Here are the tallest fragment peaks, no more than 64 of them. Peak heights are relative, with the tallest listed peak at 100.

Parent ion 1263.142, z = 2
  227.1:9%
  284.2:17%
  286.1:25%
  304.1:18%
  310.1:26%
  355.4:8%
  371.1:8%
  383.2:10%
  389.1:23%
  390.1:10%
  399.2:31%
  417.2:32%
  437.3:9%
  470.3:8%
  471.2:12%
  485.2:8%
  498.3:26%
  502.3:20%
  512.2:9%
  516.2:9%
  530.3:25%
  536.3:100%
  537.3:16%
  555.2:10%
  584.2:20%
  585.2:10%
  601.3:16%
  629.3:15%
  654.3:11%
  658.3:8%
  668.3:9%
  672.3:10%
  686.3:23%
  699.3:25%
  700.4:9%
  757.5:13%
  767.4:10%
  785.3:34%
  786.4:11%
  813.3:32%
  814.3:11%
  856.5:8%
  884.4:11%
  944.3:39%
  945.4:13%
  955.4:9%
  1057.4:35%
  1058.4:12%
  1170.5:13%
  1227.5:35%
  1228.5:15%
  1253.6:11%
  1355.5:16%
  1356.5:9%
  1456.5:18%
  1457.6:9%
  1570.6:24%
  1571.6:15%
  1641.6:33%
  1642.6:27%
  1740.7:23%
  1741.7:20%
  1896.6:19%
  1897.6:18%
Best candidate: MDGLLVGVVANTQGLLMNYPEYK
ID confidence: high, 99%
Monoisotopic mass: 2524.2706 Da | Explained intensity: 81% | Bond coverage: 16 of 22 | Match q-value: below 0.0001 | Source protein: Glutaconyl-CoA decarboxylase subunit alpha (gcdA, D6GTN3) | Residues: 354-376 | Organism: Filifactor alocis
Peak assignments: 310.1 (y(2)) | 536.3 (y(4)) | 699.3 (y(5)) | 813.3 (y(6)) | 944.3 (y(7)) | 1057.4 (y(8)) | 1227.5 (y(10)) | 1456.5 (y(12)) | 1570.6 (y(13)) | 1641.6 (y(14)) | 1740.7 (y(15)) | 1896.6 (y(17)) | 304.1 (b(3)) | 417.2 (b(4)) | 530.3 (b(5)) | 629.3 (b(6)) | 686.3 (b(7)) | 785.3 (b(8)) | 884.4 (b(9)) | 955.4 (b(10)) | 286.1 (b(3)-H2O) | 399.2 (b(4)-H2O) | 512.2 (b(5)-H2O) | 668.3 (b(7)-H2O) | 767.4 (b(8)-H2O) | 389.1 (a(4)) | 502.3 (a(5)) | 601.3 (a(6)) | 658.3 (a(7)) | 757.5 (a(8)) | 856.5 (a(9)) | 1170.5 (y(9) or b(12)) | 1355.5 (y(11) or b(14)) | 537.3 (y(4) isotope) | 700.4 (y(5) isotope) | 786.4 (b(8) isotope) | 814.3 (y(6) isotope) | 945.4 (y(7) isotope) | 1058.4 (y(8) isotope) | 1228.5 (y(10) isotope) | 1457.6 (y(12) isotope) | 1571.6 (y(13) isotope) | 1642.6 (y(14) isotope) | 1741.7 (y(15) isotope) | 1897.6 (y(17) isotope)

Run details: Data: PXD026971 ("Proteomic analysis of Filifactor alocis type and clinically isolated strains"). The biological source of the sample is Filifactor alocis. The study compares the whole proteomes of a Filifactor alocis reference strain and nine clinical oral isolates by label-free quantification, in triplicate cultures per strain. Strains carrying the RTX toxin gene ftxA are compared with strains lacking it. The sample: material: cells; medium: fastidious anaerobe agar; time: 3 days; extract: tryptic digest (PreOmics iST). Proteolytic enzyme: trypsin. Mass spectrometer Orbitrap Fusion, fragmentation HCD. Low-resolution MS/MS; allow 0.5 m/z on fragment masses.